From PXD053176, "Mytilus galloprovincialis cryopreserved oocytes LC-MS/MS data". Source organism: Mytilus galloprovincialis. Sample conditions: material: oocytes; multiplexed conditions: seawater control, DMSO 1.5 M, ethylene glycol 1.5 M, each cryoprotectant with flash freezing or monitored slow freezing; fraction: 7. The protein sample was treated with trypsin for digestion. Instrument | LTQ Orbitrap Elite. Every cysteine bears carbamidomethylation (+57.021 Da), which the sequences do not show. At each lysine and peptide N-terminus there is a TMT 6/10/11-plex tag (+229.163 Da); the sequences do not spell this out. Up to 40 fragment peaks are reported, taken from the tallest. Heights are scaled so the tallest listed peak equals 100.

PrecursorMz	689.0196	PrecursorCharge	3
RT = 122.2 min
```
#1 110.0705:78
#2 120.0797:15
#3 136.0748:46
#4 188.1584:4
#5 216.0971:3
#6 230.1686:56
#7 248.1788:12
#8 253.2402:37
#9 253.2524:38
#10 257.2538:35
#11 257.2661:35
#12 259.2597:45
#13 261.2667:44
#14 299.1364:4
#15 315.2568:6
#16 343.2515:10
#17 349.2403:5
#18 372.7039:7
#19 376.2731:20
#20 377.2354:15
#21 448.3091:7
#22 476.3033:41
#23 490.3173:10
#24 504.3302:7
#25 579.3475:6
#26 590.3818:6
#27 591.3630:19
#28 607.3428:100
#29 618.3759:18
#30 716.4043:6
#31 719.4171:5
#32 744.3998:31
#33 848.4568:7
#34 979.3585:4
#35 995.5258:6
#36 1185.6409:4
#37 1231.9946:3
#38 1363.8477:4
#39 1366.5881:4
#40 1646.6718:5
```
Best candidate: FVMHYYFEQSQK (very high)
PTMs: only the fixed ones
Molecular formula: C92[13C]8H143N19[15N]2O24S
Calculated mass: 2064.0545 Da
Explained intensity: 59%
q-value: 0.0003
Peak annotations: 110.0705 (H immonium); 120.0797 (F immonium); 136.0748 (Y immonium); 216.0971 (int(QS)); 230.1686 (whole tag); 349.2403 (a1); 372.7039 (b4++); 376.2731 (y1); 377.2354 (b1); 448.3091 (a2); 476.3033 (b2); 504.3302 (y2); 579.3475 (a3); 591.3630 (y3); 607.3428 (b3); 716.4043 (a4); 719.4171 (y4); 744.3998 (b4); 848.4568 (y5); 995.5258 (y6)